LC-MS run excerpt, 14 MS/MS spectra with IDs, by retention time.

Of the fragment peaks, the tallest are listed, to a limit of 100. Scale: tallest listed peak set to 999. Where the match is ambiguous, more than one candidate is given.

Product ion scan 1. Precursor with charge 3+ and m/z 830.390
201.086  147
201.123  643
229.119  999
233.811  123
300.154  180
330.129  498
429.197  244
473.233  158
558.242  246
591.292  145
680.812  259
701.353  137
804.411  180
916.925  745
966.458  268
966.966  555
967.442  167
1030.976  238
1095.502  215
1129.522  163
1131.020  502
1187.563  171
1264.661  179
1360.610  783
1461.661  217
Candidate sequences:
1. VEAEEVGADKTPSNEENVSDLEK (confidence 90%)
Cleavages seen: 9 of 22; Organism: Nezara viridula
Marked peaks:
int(EA)	201.086
a2	201.123
b2	229.119
b3	300.154
int(EAE)	330.129
b4	429.197
b5	558.242
y5	591.292
y12^2+	680.812
y7	804.411
y17^2+	916.925
y18^2+	966.458
y18^2+ isotope	966.966
y19^2+	1030.976
y20^2+	1095.502
b11	1129.522
y21^2+	1131.020
y12	1360.610
y13	1461.661

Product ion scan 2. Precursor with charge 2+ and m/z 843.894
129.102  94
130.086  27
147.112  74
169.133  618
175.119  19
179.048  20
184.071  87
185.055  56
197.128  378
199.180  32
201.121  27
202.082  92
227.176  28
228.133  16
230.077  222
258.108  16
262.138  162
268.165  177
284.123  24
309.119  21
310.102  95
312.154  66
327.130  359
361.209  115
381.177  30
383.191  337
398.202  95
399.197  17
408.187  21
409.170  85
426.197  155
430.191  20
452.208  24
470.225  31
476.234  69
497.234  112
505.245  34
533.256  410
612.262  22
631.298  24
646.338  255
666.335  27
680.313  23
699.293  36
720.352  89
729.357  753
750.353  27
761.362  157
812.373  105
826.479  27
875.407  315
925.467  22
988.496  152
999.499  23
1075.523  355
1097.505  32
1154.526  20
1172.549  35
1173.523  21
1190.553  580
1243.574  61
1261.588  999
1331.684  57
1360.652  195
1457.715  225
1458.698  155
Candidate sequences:
1. NDPVADSLNDIGDVDK (confidence 99%)
Cleavages seen: 14 of 15; Organism: Nezara viridula
Marked peaks:
y1-H2O	129.102
y1-NH3	130.086
y1	147.112
int(PV-CO)	169.133
int(PV)	197.128
int(SL)	201.121
a2	202.082
int(LN)	228.133
b2	230.077
y2	262.138
int(PVA)	268.165
b3-H2O	309.119
b3-NH3	310.102
int(DPV)	312.154
b3	327.130
y3	361.209
int(DPVA)	383.191
a4	398.202
b4-H2O	408.187
b4-NH3	409.170
b4	426.197
int(DSLN)	430.191
int(PVADS)	470.225
y4	476.234
b5	497.234
y5	533.256
b6	612.262
y12^2+	631.298
y6	646.338
b7	699.293
y14-H2O^2+	720.352
y14^2+	729.357
y7	761.362
b8	812.373
y8	875.407
y9	988.496
y10	1075.523
b11	1154.526
y11-H2O	1172.549
y11-NH3	1173.523
y11	1190.553
y12-H2O	1243.574
y12	1261.588
y13	1360.652
y14	1457.715

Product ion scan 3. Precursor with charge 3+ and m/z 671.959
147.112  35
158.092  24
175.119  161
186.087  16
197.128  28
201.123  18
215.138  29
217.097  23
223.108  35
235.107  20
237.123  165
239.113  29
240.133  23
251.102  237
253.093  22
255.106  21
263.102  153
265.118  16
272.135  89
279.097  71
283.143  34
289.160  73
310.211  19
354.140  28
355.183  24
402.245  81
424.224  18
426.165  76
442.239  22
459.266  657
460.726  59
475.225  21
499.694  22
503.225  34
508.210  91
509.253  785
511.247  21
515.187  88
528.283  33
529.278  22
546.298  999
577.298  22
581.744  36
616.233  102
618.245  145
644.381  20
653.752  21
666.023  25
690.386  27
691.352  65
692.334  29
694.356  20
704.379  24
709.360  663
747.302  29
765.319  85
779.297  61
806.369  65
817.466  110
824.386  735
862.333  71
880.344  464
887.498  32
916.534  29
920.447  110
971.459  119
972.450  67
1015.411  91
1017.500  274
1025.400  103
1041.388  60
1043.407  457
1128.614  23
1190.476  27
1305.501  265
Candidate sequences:
1. TYTHDFDYFDYSGINR (confidence 99%)
Cleavages seen: 13 of 15; Organism: Nezara viridula
Marked peaks:
y1-NH3	158.092
y1	175.119
int(YS-CO)	223.108
int(DF-CO)	235.107
a2	237.123
int(TH)	239.113
int(YS)	251.102
int(HD)	253.093
int(DF)	263.102
b2	265.118
y2-NH3	272.135
int(DY)	279.097
y2	289.160
int(THD)	354.140
y6^2+	355.183
y3	402.245
int(FDY)	426.165
y4-NH3	442.239
y4	459.266
a4	475.225
b4	503.225
int(HDFD)	515.187
y5-H2O	528.283
y5	546.298
b5	618.245
y6-H2O	691.352
y6-NH3	692.334
y6	709.360
b6-H2O	747.302
b6	765.319
y7-H2O	806.369
y7	824.386
b7-H2O	862.333
b7	880.344
y8	971.459
a8	1015.411
b8-H2O	1025.400
b8	1043.407
b9	1190.476
b10	1305.501

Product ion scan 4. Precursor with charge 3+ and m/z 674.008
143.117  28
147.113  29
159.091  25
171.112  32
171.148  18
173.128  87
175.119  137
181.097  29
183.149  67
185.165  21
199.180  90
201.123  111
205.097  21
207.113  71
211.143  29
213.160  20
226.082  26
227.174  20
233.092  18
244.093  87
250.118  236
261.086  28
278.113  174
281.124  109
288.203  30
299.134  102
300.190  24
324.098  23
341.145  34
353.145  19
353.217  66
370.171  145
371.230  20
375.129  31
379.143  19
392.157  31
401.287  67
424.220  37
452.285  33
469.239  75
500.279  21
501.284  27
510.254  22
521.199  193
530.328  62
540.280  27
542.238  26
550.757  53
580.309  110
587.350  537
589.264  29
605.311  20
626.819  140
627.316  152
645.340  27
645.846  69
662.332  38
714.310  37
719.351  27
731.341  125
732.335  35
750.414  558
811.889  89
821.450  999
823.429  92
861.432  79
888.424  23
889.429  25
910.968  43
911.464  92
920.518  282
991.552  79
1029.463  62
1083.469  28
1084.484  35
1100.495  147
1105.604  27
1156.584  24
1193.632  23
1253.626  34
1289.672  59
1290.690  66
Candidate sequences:
1. NYNEPLPSNAVAYGELLR (confidence 99%)
Cleavages seen: 14 of 17; Organism: Nezara viridula
Marked peaks:
int(AV-CO)	143.117
int(AV)	171.112
y1	175.119
int(PL-CO)	183.149
int(LL-CO)	199.180
int(PL)	211.143
int(NE-H2O)	226.082
int(LL)	227.174
int(NE)	244.093
a2	250.118
b2-NH3	261.086
b2	278.113
int(PSN-H2O)	281.124
y2	288.203
int(PSN)	299.134
int(NEP)	341.145
int(PSNA)	370.171
b3-NH3	375.129
b3	392.157
y3	401.287
int(PSNAV)	469.239
b4	521.199
y4	530.328
int(PSNAVA)	540.280
int(PLPSNA)	580.309
y5	587.350
y12^2+	645.340
b6-NH3	714.310
b6	731.341
y6	750.414
y7	821.450
y8	920.518
y9	991.552
b9	1029.463
b10-NH3	1083.469
b10	1100.495
y10	1105.604
y12	1289.672

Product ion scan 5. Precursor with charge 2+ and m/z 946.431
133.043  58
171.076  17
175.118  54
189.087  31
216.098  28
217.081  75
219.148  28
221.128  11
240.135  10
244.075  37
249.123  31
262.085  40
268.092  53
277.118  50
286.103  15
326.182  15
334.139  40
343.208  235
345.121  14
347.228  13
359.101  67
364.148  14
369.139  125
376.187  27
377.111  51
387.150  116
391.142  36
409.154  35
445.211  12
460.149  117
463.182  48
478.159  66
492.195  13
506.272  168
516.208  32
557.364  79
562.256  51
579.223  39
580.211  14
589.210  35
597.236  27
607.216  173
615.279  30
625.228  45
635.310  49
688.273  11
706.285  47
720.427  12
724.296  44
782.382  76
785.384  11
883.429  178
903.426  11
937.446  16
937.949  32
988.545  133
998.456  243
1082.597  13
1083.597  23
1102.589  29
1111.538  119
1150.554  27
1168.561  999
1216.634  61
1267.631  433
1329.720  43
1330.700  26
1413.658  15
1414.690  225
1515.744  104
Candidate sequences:
1. DTC(cam)TFVGLDTFEYPAR (confidence 99%)
Cleavages seen: 13 of 15; Organism: Nezara viridula
Marked peaks:
imm(C(cam))	133.043
y1	175.118
a2	189.087
b2	217.081
int(TF-CO)	221.128
int(TC(cam)-H2O)	244.075
int(TF)	249.123
int(TC(cam))	262.085
int(FE)	277.118
y3-NH3	326.182
y3	343.208
b3-H2O	359.101
int(DTF)	364.148
b3	377.111
int(C(cam)TF-H2O)	391.142
int(C(cam)TF)	409.154
b4-H2O	460.149
b4	478.159
y4	506.272
a5	597.236
b5-H2O	607.216
b5	625.228
y5	635.310
b6-H2O	706.285
b6	724.296
y6	782.382
y7	883.429
y8	998.456
y9	1111.538
y10-H2O	1150.554
y10	1168.561
y11	1267.631
y12	1414.690
y13	1515.744

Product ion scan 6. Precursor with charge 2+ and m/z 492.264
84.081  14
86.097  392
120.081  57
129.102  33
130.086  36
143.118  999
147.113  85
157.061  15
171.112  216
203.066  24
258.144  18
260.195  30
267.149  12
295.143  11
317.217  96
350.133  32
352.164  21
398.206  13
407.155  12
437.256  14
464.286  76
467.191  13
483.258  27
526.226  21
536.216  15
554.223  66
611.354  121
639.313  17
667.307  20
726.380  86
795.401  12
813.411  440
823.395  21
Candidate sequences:
1. GLSDFFGIK (confidence 99%)
Cleavages seen: 7 of 8
Marked peaks:
imm(K-NH3)	84.081
imm(L/I)	86.097
imm(F)	120.081
y1-H2O	129.102
y1-NH3	130.086
a2	143.118
y1	147.113
b2	171.112
int(SD)	203.066
b3	258.144
y2	260.195
int(FF-CO)	267.149
int(FF)	295.143
y3	317.217
int(SDF)	350.133
int(FFG)	352.164
y7-H2O^2+	398.206
y4	464.286
int(DFFG)	467.191
precursor-H2O^2+	483.258
y5	611.354
a6	639.313
b6	667.307
y6	726.380
y7-H2O	795.401
y7	813.411

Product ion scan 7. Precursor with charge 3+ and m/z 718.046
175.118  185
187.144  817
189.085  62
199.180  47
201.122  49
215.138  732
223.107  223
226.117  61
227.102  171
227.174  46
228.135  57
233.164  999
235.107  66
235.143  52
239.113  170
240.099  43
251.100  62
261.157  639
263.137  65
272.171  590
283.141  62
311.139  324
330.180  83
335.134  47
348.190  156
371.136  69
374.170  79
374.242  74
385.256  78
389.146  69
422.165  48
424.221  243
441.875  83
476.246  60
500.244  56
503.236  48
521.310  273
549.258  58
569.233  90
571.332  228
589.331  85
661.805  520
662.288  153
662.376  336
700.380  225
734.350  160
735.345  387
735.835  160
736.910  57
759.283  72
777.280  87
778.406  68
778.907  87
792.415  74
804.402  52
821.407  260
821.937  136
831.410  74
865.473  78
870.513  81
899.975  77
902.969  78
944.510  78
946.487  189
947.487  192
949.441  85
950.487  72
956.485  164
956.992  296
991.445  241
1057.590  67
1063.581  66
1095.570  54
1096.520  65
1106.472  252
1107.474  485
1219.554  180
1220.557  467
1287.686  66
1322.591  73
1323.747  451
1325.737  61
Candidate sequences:
1. IFSYGNFPLQDHLVFINK (confidence 90%)
Cleavages seen: 7 of 17; Organism: Nezara viridula
Marked peaks:
a2	233.164
b2	261.157
b3-H2O	330.180
int(YGN)	335.134
b3	348.190
y3	374.242
int(SYGN)	422.165
y4	521.310
y11^2+	662.376
y7	870.513
y15^2+	902.969
b16^2+	946.487
y11	1323.747

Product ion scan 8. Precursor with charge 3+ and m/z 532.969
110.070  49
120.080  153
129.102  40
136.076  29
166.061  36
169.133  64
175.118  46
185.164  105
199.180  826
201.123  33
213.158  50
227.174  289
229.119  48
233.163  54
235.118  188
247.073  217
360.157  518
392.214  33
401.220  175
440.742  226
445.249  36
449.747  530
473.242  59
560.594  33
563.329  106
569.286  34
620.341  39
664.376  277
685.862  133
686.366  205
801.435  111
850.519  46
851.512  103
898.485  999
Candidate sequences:
1. LLMDLLPHTAVFAR (confidence 99%)
Cleavages seen: 8 of 13; Organism: Nezara viridula
Marked peaks:
imm(H)	110.070
imm(F)	120.080
y1	175.118
a2	199.180
int(DL-CO)	201.123
b2	227.174
int(DL)	229.119
int(PH)	235.118
int(MD)	247.073
int(LMD)	360.157
y7-H2O^2+	392.214
y7^2+	401.220
y8-H2O^2+	440.742
a4	445.249
y8^2+	449.747
b4	473.242
y5	563.329
y11^2+	620.341
y6	664.376
y12^2+	685.862
y12^2+ isotope	686.366
y7	801.435
y8	898.485

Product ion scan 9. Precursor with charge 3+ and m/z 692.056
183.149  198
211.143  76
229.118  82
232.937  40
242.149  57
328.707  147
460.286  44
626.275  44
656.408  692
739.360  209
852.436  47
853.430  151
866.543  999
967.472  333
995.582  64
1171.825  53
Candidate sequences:
1. NPPSTELLDLQPLPVTALR (confidence 90%)
Cleavages seen: 7 of 18; Organism: Nezara viridula
Marked peaks:
int(PL-CO)	183.149
int(PL)	211.143
int(LD)	229.118
int(LQ)	242.149
y6^2+	328.707
y4	460.286
b6	626.275
y6	656.408
b7	739.360
b8	852.436
y8	866.543
b9	967.472

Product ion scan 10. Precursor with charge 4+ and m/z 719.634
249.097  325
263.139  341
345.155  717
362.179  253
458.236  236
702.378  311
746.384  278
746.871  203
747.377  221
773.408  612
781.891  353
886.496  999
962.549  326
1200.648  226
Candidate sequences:
1. (pyro)-QHIYQHYPTILNALSQVLASENKPK (confidence 90%)
Cleavages seen: 8 of 24; Organism: Nezara viridula
Marked peaks:
b2	249.097
b3-NH3	345.155
b3	362.179
y6	702.378
b12^2+	746.384
y7	773.408
b13^2+	781.891
y8	886.496
y11	1200.648

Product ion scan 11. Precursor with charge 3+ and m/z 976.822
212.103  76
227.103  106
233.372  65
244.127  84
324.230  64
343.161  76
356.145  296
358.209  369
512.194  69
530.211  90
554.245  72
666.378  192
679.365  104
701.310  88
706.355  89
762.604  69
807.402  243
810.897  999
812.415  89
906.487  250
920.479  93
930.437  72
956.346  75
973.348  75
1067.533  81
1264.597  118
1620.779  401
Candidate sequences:
1. SSPEEPIILNDLPPTEEFITSNFPNK (confidence 90%)
Cleavages seen: 7 of 25; Organism: Nezara viridula
Marked peaks:
int(PN)	212.103
int(PE)	227.103
a3	244.127
int(PII)	324.230
int(LND)	343.161
int(PEE)	356.145
y3	358.209
b5-H2O	512.194
b5	530.211
int(PPTEE)	554.245
int(PIILND)	666.378
int(PEEPII)	679.365
int(PPTEEF)	701.310
y6	706.355
y7	807.402
y14^2+	810.897
y8	920.479
y9	1067.533
y14	1620.779

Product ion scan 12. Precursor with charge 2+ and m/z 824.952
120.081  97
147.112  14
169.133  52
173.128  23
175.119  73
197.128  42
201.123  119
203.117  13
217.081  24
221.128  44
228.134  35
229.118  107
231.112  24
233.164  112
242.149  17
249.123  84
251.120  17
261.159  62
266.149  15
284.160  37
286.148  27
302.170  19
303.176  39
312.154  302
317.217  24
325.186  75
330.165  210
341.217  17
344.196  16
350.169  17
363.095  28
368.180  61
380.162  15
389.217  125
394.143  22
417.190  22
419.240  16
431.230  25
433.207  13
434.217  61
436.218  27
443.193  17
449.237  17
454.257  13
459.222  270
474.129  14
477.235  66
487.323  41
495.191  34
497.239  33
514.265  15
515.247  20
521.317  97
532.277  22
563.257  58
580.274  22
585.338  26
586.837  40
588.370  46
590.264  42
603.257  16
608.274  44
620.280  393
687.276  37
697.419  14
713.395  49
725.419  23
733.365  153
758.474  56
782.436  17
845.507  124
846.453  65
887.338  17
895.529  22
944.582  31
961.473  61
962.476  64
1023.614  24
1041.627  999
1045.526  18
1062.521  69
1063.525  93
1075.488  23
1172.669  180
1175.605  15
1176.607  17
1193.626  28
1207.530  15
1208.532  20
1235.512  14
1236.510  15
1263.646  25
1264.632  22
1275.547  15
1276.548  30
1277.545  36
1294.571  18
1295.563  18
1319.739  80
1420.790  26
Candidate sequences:
1. DLTFMPVSGLTGLGLK (confidence 99%)
Cleavages seen: 11 of 15; Organism: Nezara viridula
Marked peaks:
imm(F)	120.081
y1	147.112
int(PV-CO)	169.133
int(PV)	197.128
a2	201.123
int(TF-CO)	221.128
int(GLG)	228.134
b2	229.118
int(TF-H2O)	231.112
int(TF)	249.123
int(PVS-H2O)	266.149
int(PVS)	284.160
a3	302.170
b3-H2O	312.154
y3	317.217
b3	330.165
int(GLGL)	341.217
int(TFM)	380.162
a4	449.237
b4-H2O	459.222
b4	477.235
y5	487.323
y11^2+	521.317
y12^2+	586.837
y6	588.370
b5-H2O	590.264
b5	608.274
y8	758.474
y9	845.507
y10	944.582
y11-H2O	1023.614
y11	1041.627
y12	1172.669
y13	1319.739
y14	1420.790
Looks chimeric with: FIQPVQSC(cam)DMSLTDLLGEMQR, charge 3, m/z 823.39; its peaks: y1 175.119, b2 261.159, y2 303.176, b3 389.217, y3 434.217, y4 563.257, b5 585.338, y5 620.280, b6 713.395, y6 733.365, y7 846.453, y8 961.473, y9 1062.521, b9 1075.488, y10 1175.605

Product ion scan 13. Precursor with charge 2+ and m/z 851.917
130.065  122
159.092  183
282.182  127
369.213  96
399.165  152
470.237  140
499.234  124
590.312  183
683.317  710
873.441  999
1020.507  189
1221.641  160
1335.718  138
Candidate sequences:
1. (pyro)-QTWVNAFPWSLNEK (confidence 90%)
Cleavages seen: 4 of 13; Organism: Nezara viridula
Marked peaks:
imm(W)	159.092
b3	399.165
y5	590.312
b6	683.317
y7	873.441
y8	1020.507

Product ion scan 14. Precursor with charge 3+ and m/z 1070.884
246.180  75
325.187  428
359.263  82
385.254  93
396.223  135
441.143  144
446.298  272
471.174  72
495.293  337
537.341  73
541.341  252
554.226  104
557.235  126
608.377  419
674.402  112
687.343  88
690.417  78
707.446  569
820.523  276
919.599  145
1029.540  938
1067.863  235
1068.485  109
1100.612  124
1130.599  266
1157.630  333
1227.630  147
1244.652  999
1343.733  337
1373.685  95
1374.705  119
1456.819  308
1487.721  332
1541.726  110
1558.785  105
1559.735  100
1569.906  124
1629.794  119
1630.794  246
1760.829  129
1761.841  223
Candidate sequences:
1. VLPNIAVLVGAGC(cam)SVMAANENTPEEDISLVK (confidence 99%)
Cleavages seen: 17 of 30; Organism: Nezara viridula
Marked peaks:
y2	246.180
int(LPN)	325.187
y3	359.263
int(PNIA)	396.223
y4	446.298
int(PEED)	471.174
int(PNIAV)	495.293
b5	537.341
b6	608.377
y6	674.402
y12^2+	687.343
b7-NH3	690.417
b7	707.446
b8	820.523
b9	919.599
y9	1029.540
y10	1130.599
y11-NH3	1227.630
y11	1244.652
y12	1373.685
y13	1487.721
y14-NH3	1541.726
y14	1558.785
y15	1629.794
y16	1760.829
y16 isotope	1761.841

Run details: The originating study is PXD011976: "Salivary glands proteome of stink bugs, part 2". Sample: Nezara viridula. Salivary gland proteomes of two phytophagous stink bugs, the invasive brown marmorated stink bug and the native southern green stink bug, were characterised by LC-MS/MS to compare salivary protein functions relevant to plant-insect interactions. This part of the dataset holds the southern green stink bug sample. Sample conditions: material: salivary glands; sex and stage: mature female; extract: soluble protein extract, trypsin digest. Cleaved with trypsin. The peptides were measured on Q Exactive Plus.